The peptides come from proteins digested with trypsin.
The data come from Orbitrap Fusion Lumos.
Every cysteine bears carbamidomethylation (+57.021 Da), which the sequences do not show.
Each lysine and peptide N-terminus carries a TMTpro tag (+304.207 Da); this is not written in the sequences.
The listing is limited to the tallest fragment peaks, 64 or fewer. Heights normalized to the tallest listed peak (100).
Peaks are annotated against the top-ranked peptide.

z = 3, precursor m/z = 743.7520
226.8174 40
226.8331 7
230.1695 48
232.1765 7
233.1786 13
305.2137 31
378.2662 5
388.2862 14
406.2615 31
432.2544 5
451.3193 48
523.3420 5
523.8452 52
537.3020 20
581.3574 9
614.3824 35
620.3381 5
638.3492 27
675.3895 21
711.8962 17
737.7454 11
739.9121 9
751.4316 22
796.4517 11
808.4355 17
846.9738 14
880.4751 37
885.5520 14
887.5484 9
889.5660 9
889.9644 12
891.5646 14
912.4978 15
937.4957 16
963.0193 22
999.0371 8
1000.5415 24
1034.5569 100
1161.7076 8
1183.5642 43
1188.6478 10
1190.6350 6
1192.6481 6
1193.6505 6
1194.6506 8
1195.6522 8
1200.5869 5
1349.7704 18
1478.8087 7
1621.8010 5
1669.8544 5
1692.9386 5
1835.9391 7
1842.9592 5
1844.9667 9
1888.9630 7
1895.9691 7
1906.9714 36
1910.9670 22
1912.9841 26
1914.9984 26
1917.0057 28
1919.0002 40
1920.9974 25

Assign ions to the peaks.
451.3193: y1 +K
614.3824: y2 +Y
523.8452: y3(2+) +K
1161.7076: y4 +D
581.3574: y4(2+)
1349.7704: y6 +GM
675.3895: y6(2+)
1478.8087: y7 +E
739.9121: y7(2+)
796.4517: y8(2+) +L
1692.9386: y9 +T
846.9738: y9(2+)
912.4978: y10(2+) +M
406.2615: b1 +T
537.3020: b2 +M
638.3492: b3 +T
751.4316: b4 +L
880.4751: b5 +E
937.4957: b6 +G
1183.5642: b8 +MD
808.4355: b9(2+) +K
889.9644: b10(2+) +Y
620.3381: b3-H2O
378.2662: a1
737.7454: prec-H2O(3+)
305.2137: tag ion

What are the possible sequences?
TMTLEGMDKYK
Confidence in the match: almost certain, 99%

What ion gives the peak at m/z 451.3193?
The signal at m/z 451.3193 is annotated y1: the last residue (K), charge 1+.

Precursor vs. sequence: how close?
The m/z calculates to 743.7528, so the error is -1.1 ppm.

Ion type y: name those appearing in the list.
y1, y2, y3, y4, y6, y7, y8, y9 and y10.

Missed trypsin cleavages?
After K9; 1 in total.